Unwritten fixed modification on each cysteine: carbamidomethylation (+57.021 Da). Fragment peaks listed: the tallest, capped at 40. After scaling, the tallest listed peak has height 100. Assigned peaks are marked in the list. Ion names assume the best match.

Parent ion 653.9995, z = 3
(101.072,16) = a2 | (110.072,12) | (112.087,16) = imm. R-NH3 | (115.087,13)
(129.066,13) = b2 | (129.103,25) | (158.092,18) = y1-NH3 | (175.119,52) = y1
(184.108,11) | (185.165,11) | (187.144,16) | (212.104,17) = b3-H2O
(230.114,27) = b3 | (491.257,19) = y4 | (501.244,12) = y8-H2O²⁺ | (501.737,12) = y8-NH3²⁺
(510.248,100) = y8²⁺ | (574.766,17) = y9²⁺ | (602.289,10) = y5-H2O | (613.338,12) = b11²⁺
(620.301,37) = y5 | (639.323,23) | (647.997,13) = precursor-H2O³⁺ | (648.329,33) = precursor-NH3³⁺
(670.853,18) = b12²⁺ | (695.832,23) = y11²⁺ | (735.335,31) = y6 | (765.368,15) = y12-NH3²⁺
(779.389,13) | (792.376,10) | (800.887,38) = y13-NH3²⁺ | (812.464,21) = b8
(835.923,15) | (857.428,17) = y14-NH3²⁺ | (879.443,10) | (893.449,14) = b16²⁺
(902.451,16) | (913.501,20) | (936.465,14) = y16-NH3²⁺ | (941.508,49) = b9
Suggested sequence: AGTLARLEEQRDEQTSR [high]
Elemental formula: C78H134N28O31
Backbone bonds with an ion: 9 of 16
Precursor neutral mass: 1958.977 Da
Residues whose order the peaks leave open: A1-G2, L4-R6, L7-E8, Q10-R11, Q14-S16

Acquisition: Organism(s): Homo sapiens. Sample details: material: peripheral blood mononuclear cells; treatment: inflammatory stimulation; extract: cytoplasmic protein fraction; method: Q Exactive, shotgun LC-MS/MS. Proteolysis: trypsin. MS/MS fragmentation: HCD.